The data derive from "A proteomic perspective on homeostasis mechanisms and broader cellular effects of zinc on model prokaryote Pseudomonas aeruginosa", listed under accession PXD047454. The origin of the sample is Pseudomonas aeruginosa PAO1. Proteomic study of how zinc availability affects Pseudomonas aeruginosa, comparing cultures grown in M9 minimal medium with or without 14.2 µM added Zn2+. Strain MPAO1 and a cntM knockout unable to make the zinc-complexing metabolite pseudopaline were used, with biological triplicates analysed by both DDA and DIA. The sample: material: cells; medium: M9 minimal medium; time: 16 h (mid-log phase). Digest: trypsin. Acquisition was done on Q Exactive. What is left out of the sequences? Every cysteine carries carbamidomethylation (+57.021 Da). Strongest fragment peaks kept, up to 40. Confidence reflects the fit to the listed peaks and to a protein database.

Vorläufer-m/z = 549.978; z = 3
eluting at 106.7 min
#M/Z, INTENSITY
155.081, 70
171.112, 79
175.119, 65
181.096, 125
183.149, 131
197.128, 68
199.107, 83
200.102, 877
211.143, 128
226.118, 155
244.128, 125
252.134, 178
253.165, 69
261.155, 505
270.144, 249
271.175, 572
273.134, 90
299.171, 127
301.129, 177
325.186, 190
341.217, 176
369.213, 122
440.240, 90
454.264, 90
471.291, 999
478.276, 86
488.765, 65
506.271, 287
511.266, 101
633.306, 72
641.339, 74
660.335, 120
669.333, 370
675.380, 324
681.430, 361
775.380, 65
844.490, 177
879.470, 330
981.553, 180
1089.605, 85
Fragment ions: 261.155 [y2 +NK], 471.291 [y4 +PL], 681.430 [y6 +PI], 341.217 [y6^2], 844.490 [y7 +Y], 981.553 [y8 +H], 675.380 [y12^2], 200.102 [b3 +AAG], 299.171 [b4 +V], 244.128 [y2-NH3], 454.264 [y4-NH3], 271.175 [a4], 171.112 [int(AV)], 181.096 [int(PT-H2O)], 183.149 [int(PI-CO)], 197.128 [int(VP)], 199.107 [int(PT)], 211.143 [int(PI)], 252.134 [int(PTA-H2O)], 270.144 [int(PTA)], 273.134 [int(HY-CO)], 301.129 [int(HY)], 325.186 [int(PLN)], 369.213 [int(VPTA)], 506.271 [int(PTAVH)], 511.266 [int(HYPI)], 669.333 [int(PTAVHY)]
Proposed sequence: AAGVPTAVHYPIPLNK
Confidence: 90%
Modified residues: none
Calculated mass: 1646.9144 Da
Explained intensity: 84%
Bond coverage: 7 of 15
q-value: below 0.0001
Source protein: UDP-2-acetamido-2-deoxy-3-oxo-D-glucuronate aminotransferase (wbpE, Q9HZ76)
Residues: 300-315
Residues the ladder does not order: A1-G3, P5-V8, P11-I12, P13-L14, N15-K16